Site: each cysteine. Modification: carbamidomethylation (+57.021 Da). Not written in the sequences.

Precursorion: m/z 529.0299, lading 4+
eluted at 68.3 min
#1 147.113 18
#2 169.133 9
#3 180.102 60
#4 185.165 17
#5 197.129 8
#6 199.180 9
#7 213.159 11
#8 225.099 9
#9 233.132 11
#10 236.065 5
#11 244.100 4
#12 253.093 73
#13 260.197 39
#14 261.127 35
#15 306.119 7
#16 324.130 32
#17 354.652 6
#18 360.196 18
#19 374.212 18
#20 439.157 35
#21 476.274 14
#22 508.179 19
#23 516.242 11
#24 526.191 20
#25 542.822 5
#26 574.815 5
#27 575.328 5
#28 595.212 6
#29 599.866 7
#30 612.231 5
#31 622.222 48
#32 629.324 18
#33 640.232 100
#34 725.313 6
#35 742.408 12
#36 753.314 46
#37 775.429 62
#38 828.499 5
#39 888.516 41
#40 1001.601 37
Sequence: DHADSNIVIM[Oxidation]LIGNKTDLK 0.99
Modified residues: oxidation on M10
Share of listed intensity explained: 80%
Bond coverage: 13 of 18
Stretches of unproven order: D1-H2, V8-I9, G13-K15, T16-D17
Fragment ions: {"b(6)": 640.23, "b(2)": 253.09, "y(7)": 775.43, "b(6)-H2O": 622.22, "b(7)": 753.31, "y(8)": 888.52, "y(2)": 260.20, "y(9)": 1001.60, "int. IM[Oxidation]": 261.13, "b(4)": 439.16, "b(3)": 324.13, "b(5)": 526.19, "b(5)-H2O": 508.18, "int. IM[Oxidation]L": 374.21, "y(1)": 147.11, "int. VIM[Oxidation]": 360.20, "int. IV-CO": 185.17, "y(4)": 476.27, "int. IM[Oxidation]-CO": 233.13, "int. IV": 213.16, "a(2)": 225.10, "b(3)-H2O": 306.12, "y(10)++": 574.82, "y(10)-CH4SO++": 542.82}

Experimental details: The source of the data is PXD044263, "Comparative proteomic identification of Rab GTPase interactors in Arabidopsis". The sample was prepared from Arabidopsis thaliana. Recorded for this sample: strain: Col-0; material: roots; treatment: naphthyl acetic acid; dose: 5 µM; time: 3 days after treatment (17 days growth); medium: 0.3x Murashige and Skoog, 1% sucrose, liquid; extract: anti-GFP co-immunoprecipitation of crosslinked microsomes. The proteins were cleaved with trypsin. Instrument for these spectra: Q Exactive.